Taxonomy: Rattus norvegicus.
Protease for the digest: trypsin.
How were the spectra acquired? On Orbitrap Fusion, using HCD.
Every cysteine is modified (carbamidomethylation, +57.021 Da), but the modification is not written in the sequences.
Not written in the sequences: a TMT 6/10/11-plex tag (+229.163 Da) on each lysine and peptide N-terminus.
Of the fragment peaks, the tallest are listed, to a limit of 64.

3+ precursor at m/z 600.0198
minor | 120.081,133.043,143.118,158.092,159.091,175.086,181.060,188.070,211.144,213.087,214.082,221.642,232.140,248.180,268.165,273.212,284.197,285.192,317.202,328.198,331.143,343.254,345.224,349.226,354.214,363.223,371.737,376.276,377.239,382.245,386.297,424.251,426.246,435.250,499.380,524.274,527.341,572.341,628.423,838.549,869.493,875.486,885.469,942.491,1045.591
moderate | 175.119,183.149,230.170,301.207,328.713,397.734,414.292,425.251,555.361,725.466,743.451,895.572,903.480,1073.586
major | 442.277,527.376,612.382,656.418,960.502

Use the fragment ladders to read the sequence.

With a charge of 3+, the precursor at m/z 600.0198 amounts to 1797.038 Da as a neutral molecule.

From the C-terminus, the y series, with water plus one proton (19.018) as its origin:
y1 175.119: +156.101 = R
y2 232.140: +57.021 = G
y3 345.224: +113.084 = L/I
y4 442.277: +97.053 = P
y5 555.361: +113.084 = L/I
y6 612.382: +57.021 = G
y7 725.466: +113.084 = L/I
y8 838.549: +113.083 = L/I
y9 895.572: +57.023 = G
Beyond the last y ion, up to the whole peptide (MH+): 902.47 = an unassigned stretch

b ions: N-terminus first, starting mass one proton (1.007):
b1 301.207: +300.200 = A with the terminal +229.16
b2 414.292: +113.085 = L/I
b3 527.376: +113.084 = L/I
b4 656.418: +129.042 = E
b5 743.451: +87.033 = S
b6 903.480: +160.029 = C(+57.02)
b7 960.502: +57.022 = G
b8 1073.586: +113.084 = L/I

With a calculated mass of 1797.039 Da, ALLESCGLLGLPLGR is the matched peptide. The steps do not tell L from I, so the letters chosen there are not shown by the ladders.

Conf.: secure, 99%
Peak annotations: y1 (175.119); y2 (232.140); y3 (345.224); y4 (442.277); y4^2 (221.642); y5 (555.361); y6 (612.382); y7 (725.466); y8 (838.549); y9 (895.572); b1 (301.207); b2 (414.292); b3 (527.376); b4 (656.418); b5 (743.451); b6 (903.480); b7 (960.502); b8 (1073.586); y1-NH3 (158.092); y3-NH3 (328.198); y4-NH3 (425.251); b6-H2O (885.469); b7-H2O (942.491); a1 (273.212); a2 (386.297); a3 (499.380); a4 (628.423); a6 (875.486); a8 (1045.591); LP-CO internal (183.149); LP internal (211.144); GLP internal (268.165); GLL internal (284.197); CGL internal (331.143); C(cam) immonium (133.043); cleaved tag (230.170)